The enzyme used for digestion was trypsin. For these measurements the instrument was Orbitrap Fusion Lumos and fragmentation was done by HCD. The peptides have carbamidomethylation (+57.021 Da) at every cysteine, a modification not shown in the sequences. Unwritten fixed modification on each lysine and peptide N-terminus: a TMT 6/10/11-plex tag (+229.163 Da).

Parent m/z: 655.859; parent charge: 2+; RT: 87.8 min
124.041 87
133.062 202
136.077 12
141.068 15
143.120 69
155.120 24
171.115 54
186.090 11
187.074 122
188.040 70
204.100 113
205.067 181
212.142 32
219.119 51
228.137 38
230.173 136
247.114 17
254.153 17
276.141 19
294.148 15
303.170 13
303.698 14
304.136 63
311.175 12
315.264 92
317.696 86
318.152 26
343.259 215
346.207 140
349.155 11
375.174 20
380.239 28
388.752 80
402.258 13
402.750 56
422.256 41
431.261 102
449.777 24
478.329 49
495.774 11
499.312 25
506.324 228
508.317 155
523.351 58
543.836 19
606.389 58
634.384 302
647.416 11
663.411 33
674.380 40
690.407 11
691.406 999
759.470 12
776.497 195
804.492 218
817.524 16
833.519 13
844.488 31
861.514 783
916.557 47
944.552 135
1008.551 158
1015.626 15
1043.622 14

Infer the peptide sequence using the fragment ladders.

The uncharged mass of the precursor at m/z 655.859 (2+) is 1309.703 Da.

y ions, from the C-terminus, starting at water plus a proton (19.018):
y1 133.062: +114.044 = N
y2 204.100: +71.038 = A
y3 303.170: +99.070 = V
MH+ exceeds the last y ion by 1007.54, corresponding to residues left unassigned

For the b series, read from the N-terminus and start from a proton (1.007):
b1 343.259: +342.252 = L/I with the terminal +229.16
b2 506.324: +163.065 = Y
b3 634.384: +128.060 = Q
b4 691.406: +57.022 = G
b5 804.492: +113.086 = L/I
b6 861.514: +57.022 = G
b7 1008.551: +147.037 = M(+15.99)
Taking water and the last b ion from MH+ leaves 284.15 = possibly Q + R (order not shown)

So the match is LYQGIGM(+15.99)VAN, and its mass works out to 1309.690 Da. These steps cannot tell L from I.

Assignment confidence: 99%
Identified fragments:
- y_1, 133.062
- immonium Y, 136.077
- internal-GI-CO, 143.120
- internal-GI, 171.115
- y_2-H2O, 186.090
- y_2-NH3, 187.074
- y_2, 204.100
- internal-GM(+15.99), 205.067
- internal-M(+15.99)V-CO, 219.119
- internal-GIG, 228.137
- cleaved tag, 230.173
- internal-M(+15.99)V, 247.114
- y_3, 303.170
- internal-GM(+15.99)V, 304.136
- a_1, 315.264
- internal-IGM(+15.99), 318.152
- b_1, 343.259
- internal-YQG, 349.155
- internal-GIGM(+15.99), 375.174
- a_2, 478.329
- b_2, 506.324
- a_3, 606.389
- b_3, 634.384
- a_4, 663.411
- b_4-NH3, 674.380
- b_4, 691.406
- a_5, 776.497
- b_5, 804.492
- a_6, 833.519
- b_6-NH3, 844.488
- b_6, 861.514
- b_7-CH4SO, 944.552
- b_7, 1008.551
- b_8-CH4SO, 1043.622